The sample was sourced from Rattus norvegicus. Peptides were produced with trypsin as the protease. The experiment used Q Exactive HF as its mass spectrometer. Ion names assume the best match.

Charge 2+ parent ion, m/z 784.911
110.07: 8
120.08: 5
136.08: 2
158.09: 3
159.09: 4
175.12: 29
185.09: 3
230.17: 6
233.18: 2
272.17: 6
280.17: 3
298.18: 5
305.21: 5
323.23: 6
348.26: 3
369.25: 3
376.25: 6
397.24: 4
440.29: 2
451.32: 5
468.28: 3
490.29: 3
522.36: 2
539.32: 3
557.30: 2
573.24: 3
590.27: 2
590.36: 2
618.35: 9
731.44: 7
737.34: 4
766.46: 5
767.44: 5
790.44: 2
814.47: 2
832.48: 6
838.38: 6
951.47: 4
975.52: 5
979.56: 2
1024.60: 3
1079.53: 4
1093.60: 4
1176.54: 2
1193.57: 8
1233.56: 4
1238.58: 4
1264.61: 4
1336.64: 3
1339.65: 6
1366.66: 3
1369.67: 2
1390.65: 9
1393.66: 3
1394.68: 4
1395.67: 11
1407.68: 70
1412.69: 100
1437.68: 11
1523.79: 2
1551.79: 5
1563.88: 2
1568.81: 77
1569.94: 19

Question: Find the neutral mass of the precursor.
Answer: That works out to 1567.807 Da: (m/z − 1.00728) × 2.

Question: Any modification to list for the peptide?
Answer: Yes. The peptide carries the following: a TMTpro tag on the N-terminus.

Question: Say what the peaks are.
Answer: 175.12 y(1) +R; 590.27 y(4) +NWD; 737.34 y(5) +F; 838.38 y(6) +T; 951.47 y(7) +I; 1079.53 y(8) +Q; 1193.57 y(9) +N; 376.25 b(1) +(tmtpro)-A; 490.29 b(2) +N; 618.35 b(3) +Q; 731.44 b(4) +I; 832.48 b(5) +T; 979.56 b(6) +F; 1093.60 b(7) +N; 158.09 y(1)-NH3; 573.24 y(4)-NH3; 1176.54 y(9)-NH3; 814.47 b(5)-H2O; 348.26 a(1); 590.36 a(3); 1568.81 precursor; 120.08 F immonium; 159.09 W immonium; 305.21 cleaved tag

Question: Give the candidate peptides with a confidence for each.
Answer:
* (tmtpro)-ANQITFNWDR | confident, 99%